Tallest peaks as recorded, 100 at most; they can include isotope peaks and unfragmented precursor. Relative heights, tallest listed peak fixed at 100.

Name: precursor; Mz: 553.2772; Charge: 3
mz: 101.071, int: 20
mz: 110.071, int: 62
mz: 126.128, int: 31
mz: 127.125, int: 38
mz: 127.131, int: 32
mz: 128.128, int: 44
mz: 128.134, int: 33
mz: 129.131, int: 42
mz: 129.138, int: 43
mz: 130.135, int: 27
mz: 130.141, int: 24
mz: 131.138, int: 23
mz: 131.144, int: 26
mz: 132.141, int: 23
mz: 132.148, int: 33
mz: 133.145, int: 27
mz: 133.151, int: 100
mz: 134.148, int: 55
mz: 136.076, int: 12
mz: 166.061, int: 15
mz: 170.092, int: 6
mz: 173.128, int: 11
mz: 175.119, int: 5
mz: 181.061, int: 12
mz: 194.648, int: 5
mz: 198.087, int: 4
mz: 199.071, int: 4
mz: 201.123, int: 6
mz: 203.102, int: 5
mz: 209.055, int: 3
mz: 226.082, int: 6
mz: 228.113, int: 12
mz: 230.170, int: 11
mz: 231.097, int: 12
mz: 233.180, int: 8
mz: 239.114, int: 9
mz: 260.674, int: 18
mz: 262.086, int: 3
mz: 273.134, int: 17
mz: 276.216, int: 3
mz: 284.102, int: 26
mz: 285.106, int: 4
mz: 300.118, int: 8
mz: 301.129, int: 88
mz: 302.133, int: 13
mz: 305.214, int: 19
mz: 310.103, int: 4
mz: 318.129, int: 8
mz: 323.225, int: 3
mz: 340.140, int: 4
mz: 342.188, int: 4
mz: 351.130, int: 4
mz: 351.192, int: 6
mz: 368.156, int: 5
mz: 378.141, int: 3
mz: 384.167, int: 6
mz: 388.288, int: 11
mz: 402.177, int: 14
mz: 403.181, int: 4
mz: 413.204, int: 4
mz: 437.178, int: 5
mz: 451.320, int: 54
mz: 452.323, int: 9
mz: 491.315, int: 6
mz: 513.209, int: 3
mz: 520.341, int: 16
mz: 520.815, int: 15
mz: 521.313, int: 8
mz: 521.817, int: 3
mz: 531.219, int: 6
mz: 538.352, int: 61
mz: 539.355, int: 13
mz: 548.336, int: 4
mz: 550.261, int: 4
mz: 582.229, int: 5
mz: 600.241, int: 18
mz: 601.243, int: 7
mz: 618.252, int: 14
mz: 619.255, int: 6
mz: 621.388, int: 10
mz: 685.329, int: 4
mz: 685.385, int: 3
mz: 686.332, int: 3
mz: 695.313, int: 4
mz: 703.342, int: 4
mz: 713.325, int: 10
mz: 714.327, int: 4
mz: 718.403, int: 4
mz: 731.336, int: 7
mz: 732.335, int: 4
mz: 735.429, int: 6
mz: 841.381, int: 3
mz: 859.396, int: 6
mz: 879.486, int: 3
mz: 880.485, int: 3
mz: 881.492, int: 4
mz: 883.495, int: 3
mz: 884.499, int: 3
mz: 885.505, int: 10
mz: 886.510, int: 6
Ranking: {"YHTESLQNM[Oxidation]SK[TMTpro]": 0.99}
Mods: oxidation on M9 and a TMTpro tag on K11
Error: -0.3 ppm
Share of listed intensity explained: 82%
Protein match: Protein HEXIM1 (HEXIM1, O94992)
Residues the ladder does not order: Y1-H2
Assigned peaks: 133.151 reporter; 301.129 b2; 110.071 immonium H; 538.352 y2; 134.148 reporter; 451.320 y1; 128.128 reporter; 129.138 reporter; 129.131 reporter; 127.125 reporter; 132.148 reporter; 128.134 reporter; 127.131 reporter; 126.128 reporter; 130.135 reporter; 133.145 reporter; 131.144 reporter; 130.141 reporter; 131.138 reporter; 132.141 reporter; 101.071 immonium Q; 305.214 intact tag; 260.674 y2-H2O²⁺; 600.241 b5-H2O; 273.134 a2; 520.341 y2-H2O; 618.252 b5; 402.177 b3; 539.355 y2+i; 302.133 b2+i; 136.076 immonium Y; 231.097 TE internal; 173.128 SL-CO internal; 713.325 b6-H2O; 621.388 y3-CH4SO; 239.114 HT internal; 452.323 y1+i; 318.129 TES internal; 300.118 TES-H2O internal; 731.336 b6; 601.243 b5-H2O+i; 201.123 SL internal; 531.219 b4; 384.167 b3-H2O; 619.255 b5+i; 859.396 b7; 735.429 y4-CH4SO; 203.102 TE-CO internal; 368.156 HTE internal; 714.327 b6-H2O+i; 403.181 b3+i; 732.335 b6+i; 703.342 a6; 841.381 b7-H2O; 513.209 b4-H2O; 685.385 y3; 262.086 NM[Oxidation] internal

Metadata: Material from Homo sapiens was analysed. Sample conditions: strain: PC3; fraction: 7. The peptides result from digestion with trypsin. Peptides were fragmented with HCD and the spectra were recorded on Q Exactive.